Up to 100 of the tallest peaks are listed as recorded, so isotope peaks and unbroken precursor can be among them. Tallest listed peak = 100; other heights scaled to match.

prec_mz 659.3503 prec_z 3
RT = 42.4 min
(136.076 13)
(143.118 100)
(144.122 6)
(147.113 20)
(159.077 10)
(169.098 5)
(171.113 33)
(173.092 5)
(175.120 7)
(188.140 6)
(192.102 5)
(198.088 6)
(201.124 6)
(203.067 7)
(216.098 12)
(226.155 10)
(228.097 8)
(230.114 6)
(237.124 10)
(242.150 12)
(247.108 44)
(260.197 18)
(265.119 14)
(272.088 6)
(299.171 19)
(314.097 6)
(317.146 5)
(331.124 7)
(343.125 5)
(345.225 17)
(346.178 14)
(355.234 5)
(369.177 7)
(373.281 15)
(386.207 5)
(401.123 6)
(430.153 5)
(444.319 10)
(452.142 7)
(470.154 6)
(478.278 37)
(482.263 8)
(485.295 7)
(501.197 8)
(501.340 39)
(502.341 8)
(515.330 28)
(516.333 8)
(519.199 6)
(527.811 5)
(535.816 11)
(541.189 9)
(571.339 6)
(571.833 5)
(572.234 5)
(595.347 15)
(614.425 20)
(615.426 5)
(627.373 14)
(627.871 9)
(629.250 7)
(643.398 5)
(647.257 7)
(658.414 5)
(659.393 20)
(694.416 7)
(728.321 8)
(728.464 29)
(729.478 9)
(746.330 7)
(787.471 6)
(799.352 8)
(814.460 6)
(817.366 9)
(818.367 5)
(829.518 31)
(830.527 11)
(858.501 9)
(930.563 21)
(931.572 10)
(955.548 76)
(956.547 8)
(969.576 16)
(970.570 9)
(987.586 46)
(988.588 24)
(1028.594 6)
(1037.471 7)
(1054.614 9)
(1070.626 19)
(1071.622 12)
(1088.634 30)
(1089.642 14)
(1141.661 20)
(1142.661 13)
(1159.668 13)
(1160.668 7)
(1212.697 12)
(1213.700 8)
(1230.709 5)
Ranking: {"GLQSDSSAAATGTTNLGALLK": "99%"}
Calculated monoisotopic mass: 1975.0222 Da | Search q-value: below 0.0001 | Protein: 30S ribosomal protein S1 (C5615_20705, A0A2S8IN63) | Position in protein: 542-562 | Observed mass: 1975.029 Da
Explained peaks:
147.113  y1
260.197  y2
373.281  y3
444.319  y4
501.340  y5
614.425  y6
728.464  y7
829.518  y8
930.563  y9
987.586  y10
1088.634  y11
1159.668  y12
1230.709  y13
171.113  b2
299.171  b3
386.207  b4
746.330  b8
817.366  b9
969.576  y10-H2O
485.295  y10-H2O^2
1070.626  y11-H2O
535.816  y11-H2O^2
1141.661  y12-H2O
571.339  y12-H2O^2
1212.697  y13-H2O
369.177  b4-NH3
728.321  b8-H2O
799.352  b9-H2O
143.118  a2
159.077  internal SA
173.092  internal AT
198.088  internal QS-H2O
203.067  internal SD
216.098  internal QS
230.114  internal SAA
242.150  internal LQ
317.146  internal TTN
331.124  internal QSD
355.234  internal LGAL
144.122  a2+i
502.341  y5+i
615.426  y6+i
818.367  b9+i
830.527  y8+i
931.572  y9+i
988.588  y10+i
1071.622  y11-H2O+i
1089.642  y11+i
1142.661  y12-H2O+i
1160.668  y12+i
1213.700  y13-H2O+i

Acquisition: Species sampled: Burkholderia sp. H5.7(2011). Peptides were generated by digestion with trypsin. Instrument = Q Exactive.